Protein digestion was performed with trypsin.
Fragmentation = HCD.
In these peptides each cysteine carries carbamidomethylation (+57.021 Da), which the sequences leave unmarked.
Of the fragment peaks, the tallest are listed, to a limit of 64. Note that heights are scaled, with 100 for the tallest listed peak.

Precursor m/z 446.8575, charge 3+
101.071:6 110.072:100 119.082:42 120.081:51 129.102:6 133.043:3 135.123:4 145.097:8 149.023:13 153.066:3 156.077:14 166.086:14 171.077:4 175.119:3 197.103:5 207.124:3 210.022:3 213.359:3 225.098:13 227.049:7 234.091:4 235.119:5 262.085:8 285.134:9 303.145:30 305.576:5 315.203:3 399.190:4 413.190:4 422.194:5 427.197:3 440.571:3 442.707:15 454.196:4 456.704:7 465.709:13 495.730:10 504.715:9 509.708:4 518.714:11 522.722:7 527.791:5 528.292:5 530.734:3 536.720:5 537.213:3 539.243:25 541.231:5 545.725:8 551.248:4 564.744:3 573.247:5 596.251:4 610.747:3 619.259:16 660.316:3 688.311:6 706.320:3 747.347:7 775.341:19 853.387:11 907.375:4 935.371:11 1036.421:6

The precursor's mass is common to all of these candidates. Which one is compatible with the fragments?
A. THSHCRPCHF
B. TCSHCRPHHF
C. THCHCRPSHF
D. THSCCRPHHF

Option B. For the b and y ions, the match counts are 5 for A, 10 for B, 5 for C and 7 for D.

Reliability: secure
Fragment assignments: H immonium = 110.07, F immonium = 120.08, C(cam) immonium = 133.04, y1 = 166.09, int. SH-CO = 197.10, int. PH-CO = 207.12, int. SH = 225.10, a2 = 234.09, int. PH = 235.12, b2 = 262.09, y2-H2O = 285.13, y2 = 303.15, y3-H2O = 422.19, y6++ = 427.20, int. HCR = 454.20, y7++ = 495.73, b8-H2O++ = 509.71, b8++ = 518.71, y8-NH3++ = 530.73, y8++ = 539.24, int. SHCR = 541.23, int. HCRP = 551.25, y9-NH3++ = 610.75, y9++ = 619.26, y6 = 853.39, b8 = 1036.42